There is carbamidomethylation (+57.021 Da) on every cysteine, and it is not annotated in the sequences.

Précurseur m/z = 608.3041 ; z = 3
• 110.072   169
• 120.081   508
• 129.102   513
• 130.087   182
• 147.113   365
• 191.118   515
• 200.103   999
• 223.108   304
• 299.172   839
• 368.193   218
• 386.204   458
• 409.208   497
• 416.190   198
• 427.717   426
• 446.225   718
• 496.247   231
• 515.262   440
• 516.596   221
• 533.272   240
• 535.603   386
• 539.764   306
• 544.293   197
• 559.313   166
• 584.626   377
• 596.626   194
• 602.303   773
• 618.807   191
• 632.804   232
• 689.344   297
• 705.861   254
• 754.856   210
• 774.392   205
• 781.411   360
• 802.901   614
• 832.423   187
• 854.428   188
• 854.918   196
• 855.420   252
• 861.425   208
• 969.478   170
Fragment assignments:
* 602.303 = prec-H2O^3
* 446.225 = y4
* 802.901 = y14^2
* 191.118 = a2
* 129.102 = y1-H2O
* 120.081 = Imm-F
* 427.717 = b8^2
* 535.603 = y14^3
* 584.626 = y15^3
* 147.113 = y1
* 539.764 = b10^2
* 689.344 = b12^2
* 705.861 = y12^2
* 632.804 = b11^2
* 496.247 = b9^2
* 516.596 = y13^3
* 774.392 = y13^2
* 854.428 = b8
* 832.423 = y7
* 130.087 = y1-NH3
* 969.478 = y8
* 110.072 = Imm-H
* 559.313 = y5
Top candidate: AFGHGRIDHSWLPSDK
Est. probability: 99%
Not ruled out: n/a
Modified residues: none
Matched intensity: 57%
Order not fixed by the main ion series: G5-D8, P13-D15

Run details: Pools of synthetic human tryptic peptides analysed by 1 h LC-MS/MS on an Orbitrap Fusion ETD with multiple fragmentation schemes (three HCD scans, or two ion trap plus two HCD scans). Sample details: run type: standard. Fragmentation = HCD. No biological sample was used; the peptides were synthesised.